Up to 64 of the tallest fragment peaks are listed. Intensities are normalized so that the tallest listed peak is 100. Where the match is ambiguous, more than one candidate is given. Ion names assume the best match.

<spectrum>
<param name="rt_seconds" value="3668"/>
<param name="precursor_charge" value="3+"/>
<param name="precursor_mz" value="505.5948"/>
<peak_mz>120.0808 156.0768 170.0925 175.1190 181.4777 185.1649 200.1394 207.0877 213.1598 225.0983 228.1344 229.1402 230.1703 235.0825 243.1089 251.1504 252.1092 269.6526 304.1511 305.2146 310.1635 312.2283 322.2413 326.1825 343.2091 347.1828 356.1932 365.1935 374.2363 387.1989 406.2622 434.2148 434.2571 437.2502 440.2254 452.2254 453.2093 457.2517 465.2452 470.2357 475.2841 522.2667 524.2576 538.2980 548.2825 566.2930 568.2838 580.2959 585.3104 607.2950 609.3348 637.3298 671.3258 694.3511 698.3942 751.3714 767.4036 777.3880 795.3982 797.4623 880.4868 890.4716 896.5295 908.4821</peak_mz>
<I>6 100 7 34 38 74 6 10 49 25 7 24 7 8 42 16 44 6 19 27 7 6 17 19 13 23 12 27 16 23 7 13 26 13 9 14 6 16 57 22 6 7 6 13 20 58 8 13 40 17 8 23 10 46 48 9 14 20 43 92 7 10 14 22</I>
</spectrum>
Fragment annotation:
- 156.0768: y1
- 243.1089: y2
- 356.1932: y3
- 470.2357: y4
- 607.2950: y5
- 304.1511: y5++
- 465.2452: b1
- 566.2930: b2
- 637.3298: b3
- 694.3511: b4
- 795.3982: b5
- 908.4821: b6
- 580.2959: b8++
- 225.0983: y2-H2O
- 452.2254: y4-H2O
- 453.2093: y4-NH3
- 548.2825: b2-H2O
- 777.3880: b5-H2O
- 890.4716: b6-H2O
- 437.2502: a1
- 538.2980: a2
- 609.3348: a3
- 767.4036: a5
- 880.4868: a6
- 200.1394: int. NL-CO
- 228.1344: int. NL
- 251.1504: int. LH
- 252.1092: int. HN
- 365.1935: int. LHN
- 305.2146: tag ion
Ranking:
- (tmtpro)-C(cam)TAGTLHNLSH (confidence 99%)
Modified residues: a TMTpro tag on the N-terminus and carbamidomethylation on C1
Chemical formula: C57[13C]7H104N18[15N]2O20S
Calculated mass: 1513.7632 Da
Mass error: -0.4 ppm
Matched intensity: 52%
Bond coverage: 10 of 10
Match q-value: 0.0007
Observed mass: 1513.763 Da
Specificity: one end was not made by the enzyme
Residues the ladder does not order: none

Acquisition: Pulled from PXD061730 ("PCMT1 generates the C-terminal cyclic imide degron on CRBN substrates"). The study's record names Homo sapiens and Mus musculus. Sample conditions: run type: fraction series; material: hippocampus; tmt channels: wild type and Crbn knockout mice (4 each); fraction: 7. Enzyme used for proteolysis: trypsin. Fragmentation: HCD; instrument: Orbitrap Eclipse.